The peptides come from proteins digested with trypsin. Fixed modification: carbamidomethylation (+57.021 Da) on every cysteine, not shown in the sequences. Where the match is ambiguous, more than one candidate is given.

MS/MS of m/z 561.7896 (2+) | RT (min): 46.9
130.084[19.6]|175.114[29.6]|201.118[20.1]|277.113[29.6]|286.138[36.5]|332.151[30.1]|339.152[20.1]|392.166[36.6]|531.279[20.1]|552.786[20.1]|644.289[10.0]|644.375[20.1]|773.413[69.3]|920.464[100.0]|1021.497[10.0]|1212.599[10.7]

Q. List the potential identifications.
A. TTFEDLIQR - 0.85 / TTFEIEINR - 0.05
Another sequence also explains some of the peaks.

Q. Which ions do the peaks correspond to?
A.
mz,ion
920.464,y7
773.413,y6
286.138,y2-NH3
332.151,b3-H2O
175.114,y1
277.113,int FE
552.786,precursor-H2O++
644.375,y5
1021.497,y8

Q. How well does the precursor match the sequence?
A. The m/z should be 561.7931 in theory, so the error is -6.3 ppm.